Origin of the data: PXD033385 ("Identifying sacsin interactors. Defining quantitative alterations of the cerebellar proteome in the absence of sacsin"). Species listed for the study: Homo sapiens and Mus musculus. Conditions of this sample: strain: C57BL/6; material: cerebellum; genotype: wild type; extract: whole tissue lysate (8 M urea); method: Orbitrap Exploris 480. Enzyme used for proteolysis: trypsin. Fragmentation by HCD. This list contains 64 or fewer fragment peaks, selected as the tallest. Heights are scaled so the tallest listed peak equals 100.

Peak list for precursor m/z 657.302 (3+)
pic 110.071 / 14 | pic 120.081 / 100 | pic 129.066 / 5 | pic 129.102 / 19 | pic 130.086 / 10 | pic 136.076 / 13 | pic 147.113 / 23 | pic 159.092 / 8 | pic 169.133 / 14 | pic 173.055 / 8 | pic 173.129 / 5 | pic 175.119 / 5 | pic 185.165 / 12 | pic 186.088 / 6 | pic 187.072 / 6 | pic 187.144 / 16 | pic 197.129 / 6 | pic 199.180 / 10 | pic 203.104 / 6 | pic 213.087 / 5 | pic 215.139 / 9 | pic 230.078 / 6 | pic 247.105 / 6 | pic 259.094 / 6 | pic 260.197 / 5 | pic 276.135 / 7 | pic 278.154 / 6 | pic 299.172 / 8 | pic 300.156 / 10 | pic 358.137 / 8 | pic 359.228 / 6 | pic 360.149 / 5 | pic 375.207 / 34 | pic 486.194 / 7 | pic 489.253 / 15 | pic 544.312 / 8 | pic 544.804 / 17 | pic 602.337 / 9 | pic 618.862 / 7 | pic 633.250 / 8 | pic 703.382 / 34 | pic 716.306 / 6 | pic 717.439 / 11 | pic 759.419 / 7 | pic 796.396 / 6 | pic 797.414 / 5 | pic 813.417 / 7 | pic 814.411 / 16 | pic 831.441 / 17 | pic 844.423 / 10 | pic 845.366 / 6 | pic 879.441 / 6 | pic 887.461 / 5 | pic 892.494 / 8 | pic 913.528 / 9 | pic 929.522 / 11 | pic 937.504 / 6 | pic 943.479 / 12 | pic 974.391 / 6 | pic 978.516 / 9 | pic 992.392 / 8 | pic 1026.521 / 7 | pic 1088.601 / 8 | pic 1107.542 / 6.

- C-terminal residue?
  Lysine, K.

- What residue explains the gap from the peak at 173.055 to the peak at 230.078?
  The match is glycine (G): gap 57.023, residue mass 57.021.

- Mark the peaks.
  120.081: immonium F
129.102: y1-H2O
130.086: y1-NH3
147.113: y1
173.055: b2
186.088: GQ internal
187.144: TL-CO internal
197.129: TL-H2O internal
215.139: TL internal
230.078: b3
259.094: EE internal
276.135: QF internal
278.154: y2
358.137: b4
375.207: y3
486.194: b5
489.253: y4
602.337: y5
703.382: y6
716.306: b7-H2O
813.417: y7-H2O
814.411: y7-NH3
831.441: y7
974.391: b9-H2O
978.516: y8
992.392: b9
1107.542: y9

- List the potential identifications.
  DGGQQFTEEFQTLNPMK [very strong]